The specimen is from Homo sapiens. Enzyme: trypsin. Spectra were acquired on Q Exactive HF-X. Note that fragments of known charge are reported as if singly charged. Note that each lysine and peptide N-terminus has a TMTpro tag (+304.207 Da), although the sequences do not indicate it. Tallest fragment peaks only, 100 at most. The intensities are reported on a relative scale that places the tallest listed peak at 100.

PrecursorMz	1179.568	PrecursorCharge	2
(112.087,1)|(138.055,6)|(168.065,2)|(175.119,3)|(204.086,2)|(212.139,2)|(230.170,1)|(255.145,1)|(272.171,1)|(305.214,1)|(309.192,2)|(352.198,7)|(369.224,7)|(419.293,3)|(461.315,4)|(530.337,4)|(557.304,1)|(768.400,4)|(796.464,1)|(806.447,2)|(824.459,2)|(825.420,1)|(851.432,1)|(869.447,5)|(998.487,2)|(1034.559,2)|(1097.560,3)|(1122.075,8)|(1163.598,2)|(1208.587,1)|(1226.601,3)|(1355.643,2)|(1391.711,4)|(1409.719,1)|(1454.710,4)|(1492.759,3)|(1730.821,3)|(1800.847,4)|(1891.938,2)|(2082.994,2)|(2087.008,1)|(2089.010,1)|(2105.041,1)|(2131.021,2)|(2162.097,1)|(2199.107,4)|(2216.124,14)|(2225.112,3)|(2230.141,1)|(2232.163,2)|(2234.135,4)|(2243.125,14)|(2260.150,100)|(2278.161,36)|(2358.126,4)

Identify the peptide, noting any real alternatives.
RS[Phospho]FEVEEVETPNSTPPR (near certain, 99%)

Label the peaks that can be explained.
352.20 y3-17 | 369.22 y3 | 869.45 y8 | 461.32 b1 | 1391.71 b9-98 | 2358.13 parent | 768.40 y7 | 1454.71 y13 | 530.34 b2-98 | 1730.82 y15 | 1492.76 b10-98 | 175.12 y1 | 1226.60 y11 | 1097.56 y10 | 1891.94 b14-98 | 998.49 y9 | 806.45 b4-98 | 1355.64 y12 | 1163.60 b7-98 | 1034.56 b6-98 | 305.21 whole tag | 255.15 y2-17 | 272.17 y2 | 557.30 y5 | 112.09 immonium R-17 | 851.43 y8-18 | 1208.59 y11-18

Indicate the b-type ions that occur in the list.
b1.